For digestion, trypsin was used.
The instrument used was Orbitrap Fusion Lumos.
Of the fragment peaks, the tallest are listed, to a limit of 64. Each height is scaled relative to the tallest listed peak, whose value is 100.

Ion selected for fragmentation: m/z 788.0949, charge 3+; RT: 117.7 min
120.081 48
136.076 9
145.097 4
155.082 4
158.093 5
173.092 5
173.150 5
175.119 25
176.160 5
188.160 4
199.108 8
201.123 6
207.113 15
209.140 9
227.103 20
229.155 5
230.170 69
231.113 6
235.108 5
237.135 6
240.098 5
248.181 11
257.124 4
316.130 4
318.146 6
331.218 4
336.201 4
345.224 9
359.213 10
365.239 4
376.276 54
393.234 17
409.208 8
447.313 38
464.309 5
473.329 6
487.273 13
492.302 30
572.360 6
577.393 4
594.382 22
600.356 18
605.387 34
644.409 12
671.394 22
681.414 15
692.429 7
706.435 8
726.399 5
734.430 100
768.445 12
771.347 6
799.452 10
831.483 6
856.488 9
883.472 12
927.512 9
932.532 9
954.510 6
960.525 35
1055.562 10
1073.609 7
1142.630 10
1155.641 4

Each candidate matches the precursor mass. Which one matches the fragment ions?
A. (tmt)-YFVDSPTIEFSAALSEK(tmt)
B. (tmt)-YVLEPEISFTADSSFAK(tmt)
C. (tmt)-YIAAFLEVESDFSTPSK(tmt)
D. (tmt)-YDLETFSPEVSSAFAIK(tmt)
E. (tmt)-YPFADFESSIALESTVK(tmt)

(B)
Match counts for b and y ions: 2 for A, 15 for B, 2 for C, 2 for D and 2 for E.

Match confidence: firm, 99%
Identified fragments: Imm-F = 120.081, Imm-Y = 136.076, TA-CO internal = 145.097, TA-H2O internal = 155.082, TA internal = 173.092, EP-CO internal = 199.108, IS internal = 201.123, SF-CO internal = 207.113, EP internal = 227.103, cleaved tag = 230.170, SF internal = 235.108, a1 = 365.239, y1 = 376.276, b1 = 393.234, y2 = 447.313, a2 = 464.309, b2 = 492.302, a3 = 577.393, y3 = 594.382, b3 = 605.387, y4 = 681.414, a4 = 706.435, b4 = 734.430, y5 = 768.445, b5 = 831.483, y6 = 883.472, a6 = 932.532, y7 = 954.510, b6 = 960.525, y8 = 1055.562, b7 = 1073.609, b8-H2O = 1142.630